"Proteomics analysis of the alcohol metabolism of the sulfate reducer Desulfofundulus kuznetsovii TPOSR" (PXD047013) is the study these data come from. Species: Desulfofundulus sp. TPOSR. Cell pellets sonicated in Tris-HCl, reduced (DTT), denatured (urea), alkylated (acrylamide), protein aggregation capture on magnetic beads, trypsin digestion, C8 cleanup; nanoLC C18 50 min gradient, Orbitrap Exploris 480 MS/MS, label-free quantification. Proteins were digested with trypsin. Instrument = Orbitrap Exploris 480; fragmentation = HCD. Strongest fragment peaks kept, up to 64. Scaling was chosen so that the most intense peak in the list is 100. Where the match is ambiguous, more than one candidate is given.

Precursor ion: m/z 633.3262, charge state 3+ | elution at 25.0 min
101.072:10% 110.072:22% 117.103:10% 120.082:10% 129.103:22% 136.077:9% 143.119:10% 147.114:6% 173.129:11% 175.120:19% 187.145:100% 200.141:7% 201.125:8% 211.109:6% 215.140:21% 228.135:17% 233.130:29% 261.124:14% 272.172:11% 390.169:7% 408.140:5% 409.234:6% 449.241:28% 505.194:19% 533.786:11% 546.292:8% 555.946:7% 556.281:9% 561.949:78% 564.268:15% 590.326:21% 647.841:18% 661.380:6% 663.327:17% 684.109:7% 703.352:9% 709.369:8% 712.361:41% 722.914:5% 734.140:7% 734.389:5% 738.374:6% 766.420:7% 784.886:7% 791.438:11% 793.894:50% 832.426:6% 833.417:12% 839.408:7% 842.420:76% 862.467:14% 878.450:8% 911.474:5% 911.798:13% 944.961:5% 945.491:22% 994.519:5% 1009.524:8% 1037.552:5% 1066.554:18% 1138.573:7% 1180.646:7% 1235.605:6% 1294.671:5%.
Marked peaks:
y1	175.12
y3	449.24
y4	564.27
y5	663.33
y6	791.44
y7	862.47
y8	1009.52
y9	1066.55
y9^2	533.79
y10^2	590.33
y11	1294.67
y11^2	647.84
y12^2	712.36
y14^2	842.42
y14^3	561.95
b2	215.14
b14^2	793.89
y12-H2O^2	703.35
y14-H2O^2	833.42
b14-H2O^2	784.89
a2	187.15
int(AK)	200.14
int(PY-CO)	233.13
int(PY)	261.12
int(PYE)	390.17
int(YED)	408.14
int(PYED)	505.19
H immonium	110.07
F immonium	120.08
Y immonium	136.08
Sequence: TLPYEDLGFAKVDHHR, near certain, 99%
Molecular formula: C86H128N24O25 | Bond coverage: 13 of 15 | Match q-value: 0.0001